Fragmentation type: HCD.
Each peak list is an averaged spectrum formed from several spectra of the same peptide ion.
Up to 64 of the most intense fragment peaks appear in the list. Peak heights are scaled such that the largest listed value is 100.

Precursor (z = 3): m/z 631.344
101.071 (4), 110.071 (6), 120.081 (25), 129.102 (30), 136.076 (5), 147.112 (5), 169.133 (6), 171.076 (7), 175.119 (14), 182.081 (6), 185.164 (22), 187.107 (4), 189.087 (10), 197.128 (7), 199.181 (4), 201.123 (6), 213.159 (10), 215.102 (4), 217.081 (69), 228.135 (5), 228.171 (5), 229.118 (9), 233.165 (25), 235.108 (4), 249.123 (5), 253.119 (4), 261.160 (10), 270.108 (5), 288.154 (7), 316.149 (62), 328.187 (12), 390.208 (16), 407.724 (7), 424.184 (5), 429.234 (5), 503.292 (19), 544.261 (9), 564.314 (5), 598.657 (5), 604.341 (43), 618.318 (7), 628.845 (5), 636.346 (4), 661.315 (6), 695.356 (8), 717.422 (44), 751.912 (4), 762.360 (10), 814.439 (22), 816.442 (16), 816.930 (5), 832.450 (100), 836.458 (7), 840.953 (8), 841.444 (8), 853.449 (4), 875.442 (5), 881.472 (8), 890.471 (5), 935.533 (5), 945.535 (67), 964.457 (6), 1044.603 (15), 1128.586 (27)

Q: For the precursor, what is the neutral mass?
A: Neutral mass = 3 × (m/z − 1.00728) = 1891.010 Da.

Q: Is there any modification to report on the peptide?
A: Yes - methylation on D3.

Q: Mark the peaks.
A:
| m/z | ion |
|---|---|
| 147.112 | y1+ |
| 661.315 | y6+ |
| 762.360 | y7+ |
| 875.442 | y8+ |
| 1128.586 | y11+ |
| 628.845 | y12++ |
| 751.912 | y14++ |
| 816.442 | y15++ |
| 261.160 | b2+ |
| 636.346 | b5+ |
| 129.102 | y1-H2O+ |
| 233.165 | a2+ |
| 101.071 | immonium Q |
| 120.081 | immonium F |
| 816.930 | y15++ isotope |

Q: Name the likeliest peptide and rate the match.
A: IFD(+14.02)FVKPGVITGDDVQK
Conf.: almost certain, 99%

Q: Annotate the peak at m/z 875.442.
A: The ion observed at m/z 875.442 is y8+. It represents the last 8 residues (ITGDDVQK), charge 1+.

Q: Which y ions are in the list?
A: y1, y6, y7, y8, y11, y12, y14 and y15.

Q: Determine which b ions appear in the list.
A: b2 and b5.

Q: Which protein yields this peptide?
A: Fructose-bisphosphate aldolase class 2 (fbaA, P0AB71), residues 4 to 20.